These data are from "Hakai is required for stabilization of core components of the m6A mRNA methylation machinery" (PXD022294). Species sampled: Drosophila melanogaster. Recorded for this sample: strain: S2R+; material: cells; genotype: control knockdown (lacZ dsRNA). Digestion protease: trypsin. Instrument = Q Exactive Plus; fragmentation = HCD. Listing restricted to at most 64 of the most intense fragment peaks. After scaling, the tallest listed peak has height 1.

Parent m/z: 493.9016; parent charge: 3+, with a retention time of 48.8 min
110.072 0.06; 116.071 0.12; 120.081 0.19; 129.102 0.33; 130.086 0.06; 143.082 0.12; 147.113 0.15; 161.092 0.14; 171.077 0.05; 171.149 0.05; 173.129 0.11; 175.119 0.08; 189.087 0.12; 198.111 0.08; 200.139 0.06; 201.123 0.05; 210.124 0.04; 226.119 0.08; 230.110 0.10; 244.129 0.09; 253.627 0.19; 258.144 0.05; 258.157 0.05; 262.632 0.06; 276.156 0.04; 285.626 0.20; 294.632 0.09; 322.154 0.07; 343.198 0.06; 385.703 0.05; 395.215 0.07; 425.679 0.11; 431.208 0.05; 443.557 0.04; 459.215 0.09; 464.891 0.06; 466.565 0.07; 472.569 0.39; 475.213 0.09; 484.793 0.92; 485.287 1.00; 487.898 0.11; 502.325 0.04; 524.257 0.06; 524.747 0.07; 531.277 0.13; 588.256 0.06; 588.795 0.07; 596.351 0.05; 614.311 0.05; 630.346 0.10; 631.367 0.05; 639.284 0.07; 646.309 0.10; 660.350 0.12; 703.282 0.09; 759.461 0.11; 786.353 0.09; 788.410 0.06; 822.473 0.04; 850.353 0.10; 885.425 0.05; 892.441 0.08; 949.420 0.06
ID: STDKVVFDEHM(ox)R
Confidence: 99%
Next best: none
Modifications: oxidation on M11
Formula: C62H98N18O22S
Theoretical neutral mass: 1478.6824 Da
Matched intensity: 46%
Protein: LD15904p (pzg, Q9VP57)
Location: 367-378
Taxon: Drosophila melanogaster
Neutral mass: 1478.683 Da
Fragment annotation:
110.072 0.06 (Imm-H); 116.071 0.12 (?); 120.081 0.19 (Imm-F); 129.102 0.33 (?); 130.086 0.06 (?); 143.082 0.12 (?); 147.113 0.15 (?); 161.092 0.14 (a2); 171.077 0.05 (b2-H2O); 171.149 0.05 (?); 173.129 0.11 (?); 175.119 0.08 (y1); 189.087 0.12 (b2); 198.111 0.08 (y3-CH4SO 2+); 200.139 0.06 (?); 201.123 0.05 (?); 210.124 0.04 (?); 226.119 0.08 (?); 230.110 0.10 (y3 2+); 244.129 0.09 (?); 253.627 0.19 (?); 258.144 0.05 (?); 258.157 0.05 (y2-CH4SO); 262.632 0.06 (y4-CH4SO 2+); 276.156 0.04 (?); 285.626 0.20 (y4-H2O 2+); 294.632 0.09 (y4 2+); 322.154 0.07 (y2); 343.198 0.06 (int(DKV)); 385.703 0.05 (?); 395.215 0.07 (y3-CH4SO); 425.679 0.11 (y6 2+); 431.208 0.05 (y10 3+); 443.557 0.04 (?); 459.215 0.09 (y3); 464.891 0.06 (y11 3+); 466.565 0.07 (?); 472.569 0.39 (p-CH4SO 3+); 475.213 0.09 (y7 2+); 484.793 0.92 (?); 485.287 1.00 (?); 487.898 0.11 (p-H2O 3+); 502.325 0.04 (?); 524.257 0.06 (y4-CH4SO); 524.747 0.07 (y8 2+); 531.277 0.13 (b5); 588.256 0.06 (y4); 588.795 0.07 (y9 2+); 596.351 0.05 (?); 614.311 0.05 (y10-CH4SO 2+); 630.346 0.10 (b6); 631.367 0.05 (?); 639.284 0.07 (y5-CH4SO); 646.309 0.10 (y10 2+); 660.350 0.12 (?); 703.282 0.09 (y5); 759.461 0.11 (?); 786.353 0.09 (y6-CH4SO); 788.410 0.06 (?); 822.473 0.04 (?); 850.353 0.10 (y6); 885.425 0.05 (y7-CH4SO); 892.441 0.08 (b8); 949.420 0.06 (y7)